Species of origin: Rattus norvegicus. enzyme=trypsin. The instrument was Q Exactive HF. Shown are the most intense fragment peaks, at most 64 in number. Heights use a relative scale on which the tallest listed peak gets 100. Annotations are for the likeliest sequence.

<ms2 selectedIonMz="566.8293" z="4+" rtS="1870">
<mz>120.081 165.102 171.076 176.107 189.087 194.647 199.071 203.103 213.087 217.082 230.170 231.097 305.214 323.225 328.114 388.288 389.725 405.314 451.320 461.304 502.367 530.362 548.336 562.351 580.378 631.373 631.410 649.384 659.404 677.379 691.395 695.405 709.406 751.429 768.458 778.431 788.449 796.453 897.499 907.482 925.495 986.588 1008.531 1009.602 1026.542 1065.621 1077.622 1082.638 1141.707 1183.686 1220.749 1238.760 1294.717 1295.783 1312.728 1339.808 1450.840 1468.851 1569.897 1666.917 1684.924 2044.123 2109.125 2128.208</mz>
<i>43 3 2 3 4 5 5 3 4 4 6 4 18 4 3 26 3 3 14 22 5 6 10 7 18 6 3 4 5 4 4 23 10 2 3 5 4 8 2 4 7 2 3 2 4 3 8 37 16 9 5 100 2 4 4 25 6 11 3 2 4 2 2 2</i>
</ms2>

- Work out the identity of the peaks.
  {"120.08": "immonium F", "189.09": "int. DT-28", "199.07": "int. DT-18", "203.10": "int. TE-28", "213.09": "int. TE-18", "217.08": "int. DT", "231.10": "int. TE", "305.21": "tag ion", "389.73": "b4-18^2", "451.32": "y1", "502.37": "int. PK[TMTpro]-28", "530.36": "int. PK[TMTpro]", "548.34": "int. K[TMTpro]D", "562.35": "y2-18", "580.38": "b2", "631.37": "int. K[TMTpro]DT-18", "631.41": "int. TPK[TMTpro]", "649.38": "int. K[TMTpro]DT", "659.40": "int. PK[TMTpro]E", "691.40": "y3-18", "695.41": "b3", "709.41": "y3", "768.46": "a4", "778.43": "int. K[TMTpro]DTE", "788.45": "int. PK[TMTpro]EE", "796.45": "b4", "897.50": "a5", "925.50": "b5", "1008.53": "b6-18", "1026.54": "b6", "1141.71": "y4", "1220.75": "y5-18", "1238.76": "y5", "1339.81": "y6", "1450.84": "y7-18", "1468.85": "y7", "1569.90": "y8", "1666.92": "b9-18"}

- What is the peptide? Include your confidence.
  FK[TMTpro]DTETPK[TMTpro]EEK[TMTpro] - 99%

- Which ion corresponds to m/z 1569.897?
  The signal at m/z 1569.897 corresponds to y8, namely the last 8 residues (TETPKEEK), charge 1+.

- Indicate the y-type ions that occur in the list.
  y1, y3, y4, y5, y6, y7 and y8.